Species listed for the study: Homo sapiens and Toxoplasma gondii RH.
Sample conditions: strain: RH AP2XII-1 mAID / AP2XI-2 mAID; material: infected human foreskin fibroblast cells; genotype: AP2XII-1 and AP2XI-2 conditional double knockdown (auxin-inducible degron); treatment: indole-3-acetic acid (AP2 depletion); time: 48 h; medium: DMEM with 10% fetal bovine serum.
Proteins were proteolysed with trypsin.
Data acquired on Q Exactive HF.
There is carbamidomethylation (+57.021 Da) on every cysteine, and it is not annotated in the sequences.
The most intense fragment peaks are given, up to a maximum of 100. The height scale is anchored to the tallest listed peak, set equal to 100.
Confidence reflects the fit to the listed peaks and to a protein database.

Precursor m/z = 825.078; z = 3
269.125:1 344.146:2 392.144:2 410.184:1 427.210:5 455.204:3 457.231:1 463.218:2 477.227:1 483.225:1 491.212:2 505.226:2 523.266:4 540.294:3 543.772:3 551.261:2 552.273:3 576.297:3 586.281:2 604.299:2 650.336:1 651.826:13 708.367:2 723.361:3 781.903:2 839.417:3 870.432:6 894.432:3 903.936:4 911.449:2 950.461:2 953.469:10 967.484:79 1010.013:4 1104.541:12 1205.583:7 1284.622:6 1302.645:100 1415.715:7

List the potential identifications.
GPNWIVEDFLPTHPFFVNMGR
ID confidence: 0.99

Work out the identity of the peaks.
477.227  y4
576.297  y5
723.361  y6
870.432  y7
967.484  y8
1104.541  y9
1205.583  y10
1302.645  y11
651.826  y11 2+
1415.715  y12
708.367  y12 2+
781.903  y13 2+
839.417  y14 2+
903.936  y15 2+
953.469  y16 2+
1010.013  y17 2+
269.125  b3
455.204  b4
427.210  y7-NH3 2+
950.461  y8-NH3
1284.622  y11-H2O
551.261  b5-NH3
650.336  b6-NH3
344.146  internal-VED
392.144  internal-EDF
457.231  internal-IVED
491.212  internal-VEDF
505.226  internal-EDFL

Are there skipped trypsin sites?
None.

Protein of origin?
Cg8 family protein (BN1205_072080, B9PLQ5, Toxoplasma gondii), residues 166 to 186.

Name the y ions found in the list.
y4, y5, y6, y7, y8, y9, y10, y11, y12, y13, y14, y15, y16 and y17.

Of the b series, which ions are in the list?
b3 and b4.